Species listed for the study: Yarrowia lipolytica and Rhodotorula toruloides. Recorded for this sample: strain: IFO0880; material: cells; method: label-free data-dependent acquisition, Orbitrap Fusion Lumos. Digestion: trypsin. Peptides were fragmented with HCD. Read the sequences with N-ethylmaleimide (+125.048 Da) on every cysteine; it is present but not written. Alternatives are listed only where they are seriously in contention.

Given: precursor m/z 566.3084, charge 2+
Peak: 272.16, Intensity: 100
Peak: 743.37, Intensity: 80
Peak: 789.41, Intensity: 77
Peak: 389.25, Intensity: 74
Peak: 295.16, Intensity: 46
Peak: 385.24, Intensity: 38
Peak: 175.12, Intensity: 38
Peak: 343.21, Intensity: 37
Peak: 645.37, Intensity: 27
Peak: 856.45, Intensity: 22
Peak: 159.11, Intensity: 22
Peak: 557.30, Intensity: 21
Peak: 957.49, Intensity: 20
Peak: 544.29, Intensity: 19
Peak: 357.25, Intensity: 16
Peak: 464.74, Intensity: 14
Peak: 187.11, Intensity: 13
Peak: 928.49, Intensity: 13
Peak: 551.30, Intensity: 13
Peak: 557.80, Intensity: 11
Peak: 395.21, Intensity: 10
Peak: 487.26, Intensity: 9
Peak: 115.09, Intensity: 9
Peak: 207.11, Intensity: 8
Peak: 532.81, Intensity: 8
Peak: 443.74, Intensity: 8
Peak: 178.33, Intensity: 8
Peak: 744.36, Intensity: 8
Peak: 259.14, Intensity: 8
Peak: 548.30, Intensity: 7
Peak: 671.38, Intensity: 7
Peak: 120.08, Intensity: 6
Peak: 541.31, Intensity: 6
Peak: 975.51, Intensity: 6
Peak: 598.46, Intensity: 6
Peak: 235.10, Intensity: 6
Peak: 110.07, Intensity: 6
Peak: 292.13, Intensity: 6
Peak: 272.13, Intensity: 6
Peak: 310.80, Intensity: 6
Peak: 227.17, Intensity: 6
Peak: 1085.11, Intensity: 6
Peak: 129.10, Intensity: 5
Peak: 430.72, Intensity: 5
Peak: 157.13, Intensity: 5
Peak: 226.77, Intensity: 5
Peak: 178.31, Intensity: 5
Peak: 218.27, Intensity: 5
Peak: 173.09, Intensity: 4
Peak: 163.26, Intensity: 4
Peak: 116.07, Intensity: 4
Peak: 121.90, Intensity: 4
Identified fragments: 175.12 is y1 +R, 389.25 is y3 +LT, 789.41 is y7, 395.21 is y7^2, 187.11 is b2 +SV, 343.21 is b3 +R, 541.31 is b5 +PT, 743.37 is b7 +SD, 856.45 is b8 +L, 957.49 is b9 +T, 259.14 is y2-17, 928.49 is y8-17, 464.74 is y8-17^2, 159.11 is a2, 557.30 is prec-18^2, 557.80 is prec-17^2
Best match: SVRPTSDLTR
Estimated probability: 0.99
Modifications: none | Mass error: -1.9 ppm | Matched intensity: 52% | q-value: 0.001